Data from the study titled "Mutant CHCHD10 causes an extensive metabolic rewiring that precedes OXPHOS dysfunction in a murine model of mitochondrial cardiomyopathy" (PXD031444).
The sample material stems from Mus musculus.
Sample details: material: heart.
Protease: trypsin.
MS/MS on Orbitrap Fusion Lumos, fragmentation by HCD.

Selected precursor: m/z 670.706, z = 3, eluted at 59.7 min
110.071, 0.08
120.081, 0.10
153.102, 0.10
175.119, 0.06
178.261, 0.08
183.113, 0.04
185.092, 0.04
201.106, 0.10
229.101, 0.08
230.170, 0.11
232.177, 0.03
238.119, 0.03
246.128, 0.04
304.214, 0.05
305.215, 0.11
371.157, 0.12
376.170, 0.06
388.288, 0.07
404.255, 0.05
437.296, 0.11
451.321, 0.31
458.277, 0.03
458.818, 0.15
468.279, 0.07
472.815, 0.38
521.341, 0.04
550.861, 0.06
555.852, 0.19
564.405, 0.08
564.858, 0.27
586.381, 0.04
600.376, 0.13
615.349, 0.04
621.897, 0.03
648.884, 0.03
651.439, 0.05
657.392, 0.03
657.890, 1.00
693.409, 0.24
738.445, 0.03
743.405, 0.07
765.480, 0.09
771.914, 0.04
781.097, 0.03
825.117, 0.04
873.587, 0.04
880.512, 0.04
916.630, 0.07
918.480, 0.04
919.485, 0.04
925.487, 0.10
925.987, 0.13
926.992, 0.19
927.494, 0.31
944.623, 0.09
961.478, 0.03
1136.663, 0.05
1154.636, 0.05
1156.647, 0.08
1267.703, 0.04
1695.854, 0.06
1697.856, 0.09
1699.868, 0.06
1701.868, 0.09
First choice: (+304.21)-YFQMSLEAEK(+304.21)R
Certainty: very likely, 90%
Competing matches: none in contention
PTMs: a TMTpro tag on the N-terminus and a TMTpro tag on K10 | Molecular formula: C78[13C]14H146N18[15N]4O25S | Intensity explained: 11% | Bonds covered: 8 of 10 | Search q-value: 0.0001 | Measured neutral mass: 2009.096 Da | Stretches of unproven order: L6-E7, A8-E9
Labelled peaks:
110.071, 0.08 ?
120.081, 0.10 imm(F)
153.102, 0.10 ?
175.119, 0.06 y1
178.261, 0.08 ?
183.113, 0.04 ?
185.092, 0.04 ?
201.106, 0.10 ?
229.101, 0.08 ?
230.170, 0.11 ?
232.177, 0.03 ?
238.119, 0.03 ?
246.128, 0.04 ?
304.214, 0.05 y2++
305.215, 0.11 whole tag
371.157, 0.12 ?
376.170, 0.06 ?
388.288, 0.07 ?
404.255, 0.05 y4++
437.296, 0.11 ?
451.321, 0.31 ?
458.277, 0.03 ?
458.818, 0.15 ?
468.279, 0.07 b1
472.815, 0.38 ?
521.341, 0.04 ?
550.861, 0.06 ?
555.852, 0.19 ?
564.405, 0.08 ?
564.858, 0.27 ?
586.381, 0.04 ?
600.376, 0.13 ?
615.349, 0.04 b2
621.897, 0.03 ?
648.884, 0.03 ?
651.439, 0.05 ?
657.392, 0.03 ?
657.890, 1.00 ?
693.409, 0.24 ?
738.445, 0.03 ?
743.405, 0.07 b3
765.480, 0.09 ?
771.914, 0.04 y10++
781.097, 0.03 ?
825.117, 0.04 ?
873.587, 0.04 ?
880.512, 0.04 ?
916.630, 0.07 ?
918.480, 0.04 ?
919.485, 0.04 ?
925.487, 0.10 ?
925.987, 0.13 ?
926.992, 0.19 ?
927.494, 0.31 ?
944.623, 0.09 ?
961.478, 0.03 b5
1136.663, 0.05 y7
1154.636, 0.05 ?
1156.647, 0.08 ?
1267.703, 0.04 y8
1695.854, 0.06 ?
1697.856, 0.09 ?
1699.868, 0.06 ?
1701.868, 0.09 ?